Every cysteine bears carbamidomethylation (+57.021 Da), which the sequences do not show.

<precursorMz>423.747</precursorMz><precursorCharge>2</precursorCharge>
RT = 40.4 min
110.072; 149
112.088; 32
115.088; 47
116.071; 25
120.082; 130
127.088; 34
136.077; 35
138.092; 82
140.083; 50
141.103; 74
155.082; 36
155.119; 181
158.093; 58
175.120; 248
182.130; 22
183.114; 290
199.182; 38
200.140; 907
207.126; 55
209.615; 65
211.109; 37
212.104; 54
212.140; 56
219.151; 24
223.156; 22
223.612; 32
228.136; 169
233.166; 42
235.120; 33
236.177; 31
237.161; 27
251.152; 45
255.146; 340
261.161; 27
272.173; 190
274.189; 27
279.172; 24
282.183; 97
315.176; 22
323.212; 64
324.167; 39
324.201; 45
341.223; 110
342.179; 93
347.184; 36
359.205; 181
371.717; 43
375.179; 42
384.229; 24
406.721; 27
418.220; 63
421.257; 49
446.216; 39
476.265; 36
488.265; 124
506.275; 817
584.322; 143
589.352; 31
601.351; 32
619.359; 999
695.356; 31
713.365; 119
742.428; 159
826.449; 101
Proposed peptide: [Carbamyl]-ALLFSPR (0.99)
Formula: C39H63N11O10 | Backbone bonds with an ion: 5 of 6 | Organism: Homo sapiens | Residues the ladder does not order: A1-L2
Fragment ions: 619.359 -> y5, 200.140 -> a2, 506.275 -> y4, 255.146 -> y2-NH3, 175.120 -> y1, 272.173 -> y2, 359.205 -> y3, 228.136 -> b2, 120.082 -> F immonium, 488.265 -> y4-H2O, 341.223 -> b3, 342.179 -> y3-NH3, 323.212 -> b3-H2O, 158.093 -> y1-NH3, 233.166 -> internal LF-CO, 112.088 -> R-NH3 immonium, 601.351 -> y5-H2O, 261.161 -> internal LF

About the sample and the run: Organism(s): Homo sapiens. The protein sample was treated with trypsin for digestion. How were the ions fragmented? By HCD.